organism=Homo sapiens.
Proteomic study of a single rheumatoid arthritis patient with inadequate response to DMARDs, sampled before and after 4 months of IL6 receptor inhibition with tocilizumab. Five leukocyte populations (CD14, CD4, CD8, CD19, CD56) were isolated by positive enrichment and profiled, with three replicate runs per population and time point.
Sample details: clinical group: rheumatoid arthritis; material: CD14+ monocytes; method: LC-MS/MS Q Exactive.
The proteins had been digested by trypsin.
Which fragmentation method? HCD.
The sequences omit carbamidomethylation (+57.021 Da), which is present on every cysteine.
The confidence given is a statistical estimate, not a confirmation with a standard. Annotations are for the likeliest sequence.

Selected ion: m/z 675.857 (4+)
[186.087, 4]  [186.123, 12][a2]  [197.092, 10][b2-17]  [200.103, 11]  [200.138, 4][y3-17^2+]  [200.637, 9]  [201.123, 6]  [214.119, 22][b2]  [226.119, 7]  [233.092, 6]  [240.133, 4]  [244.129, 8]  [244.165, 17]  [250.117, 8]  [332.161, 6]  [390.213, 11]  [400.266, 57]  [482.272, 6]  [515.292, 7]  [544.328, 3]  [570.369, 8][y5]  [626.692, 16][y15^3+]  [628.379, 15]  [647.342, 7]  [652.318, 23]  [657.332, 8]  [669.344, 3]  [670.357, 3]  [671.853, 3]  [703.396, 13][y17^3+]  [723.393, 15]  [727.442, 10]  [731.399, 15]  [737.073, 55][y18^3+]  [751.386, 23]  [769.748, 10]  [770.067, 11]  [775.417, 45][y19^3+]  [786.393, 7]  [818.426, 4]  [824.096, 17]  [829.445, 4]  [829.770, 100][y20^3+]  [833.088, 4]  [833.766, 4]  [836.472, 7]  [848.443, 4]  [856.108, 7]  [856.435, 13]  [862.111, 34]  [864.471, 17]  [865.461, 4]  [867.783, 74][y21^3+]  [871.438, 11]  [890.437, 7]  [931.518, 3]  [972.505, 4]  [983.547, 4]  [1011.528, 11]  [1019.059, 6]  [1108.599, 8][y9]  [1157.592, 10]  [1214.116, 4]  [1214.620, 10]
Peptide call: VNYDTTESKLRREFEVYGPIKR
Probability correct: 0.85
Intensity explained: 42%
Measured neutral mass: 2699.399 Da
Stretches of unproven order: T6-E7, S8-E13, F14-Y17, G18-R22